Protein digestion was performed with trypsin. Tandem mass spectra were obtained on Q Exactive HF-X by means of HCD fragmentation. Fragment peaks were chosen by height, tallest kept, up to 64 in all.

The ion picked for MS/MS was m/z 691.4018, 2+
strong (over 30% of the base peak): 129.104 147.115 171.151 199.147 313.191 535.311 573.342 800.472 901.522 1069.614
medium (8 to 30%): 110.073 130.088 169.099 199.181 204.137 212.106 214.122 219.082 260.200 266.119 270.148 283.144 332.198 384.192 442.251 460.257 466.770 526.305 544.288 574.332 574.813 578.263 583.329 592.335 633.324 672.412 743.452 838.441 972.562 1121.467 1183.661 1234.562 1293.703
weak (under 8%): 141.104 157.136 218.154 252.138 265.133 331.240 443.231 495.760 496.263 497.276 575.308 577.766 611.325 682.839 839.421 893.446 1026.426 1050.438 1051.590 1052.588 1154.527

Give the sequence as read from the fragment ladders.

A neutral mass of 1380.789 Da follows from the precursor at m/z 691.4018 with charge 2+.

With water plus a proton (19.018) as the starting point, the y ladder from the C-terminus reads:
y1 147.115: +128.097 = K
y2 204.137: +57.022 = G
y3 332.198: +128.061 = Q
y4 460.257: +128.059 = Q
y5 573.342: +113.085 = L/I
y6 672.412: +99.070 = V
y7 743.452: +71.040 = A
y8 800.472: +57.020 = G
y9 901.522: +101.050 = T
y10 972.562: +71.040 = A
y11 1069.614: +97.052 = P
y12 1183.661: +114.047 = N
Last y ion to MH+: 198.14 = perhaps V + V

b ions, from the N-terminus, starting at a proton (1.007):
b2 199.147: +198.140 = perhaps V + V
b3 313.191: +114.044 = N

Result: [gap 198.140]NPATGAVLQQGK, incomplete where a mass is shown. Any L could be I.

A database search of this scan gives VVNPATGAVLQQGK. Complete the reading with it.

The gap of 198.140 is VV, calculated 198.137.
Peptide mass: 1380.773 Da (calculated).

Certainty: 0.99
Annotated peaks:
m/z 129.104: y1-H2O+
m/z 130.088: y1-NH3+
m/z 141.104: int(PA-CO)
m/z 147.115: y1+
m/z 169.099: int(PA)
m/z 171.151: a2+
m/z 199.147: b2+
m/z 204.137: y2+
m/z 212.106: int(NP)
m/z 214.122: int(VN)
m/z 252.138: int(PAT-H2O)
m/z 270.148: int(PAT)
m/z 283.144: int(NPA)
m/z 313.191: b3+
m/z 332.198: y3+
m/z 384.192: int(NPAT)
m/z 443.231: y4-NH3+
m/z 460.257: y4+
m/z 497.276: int(PATGAV)
m/z 526.305: y11-H2O++
m/z 535.311: y11++
m/z 573.342: y5+
m/z 583.329: y12-H2O++
m/z 592.335: y12++
m/z 672.412: y6+
m/z 743.452: y7+
m/z 800.472: y8+
m/z 901.522: y9+
m/z 972.562: y10+
m/z 1052.588: y11-NH3+
m/z 1069.614: y11+
m/z 1183.661: y12+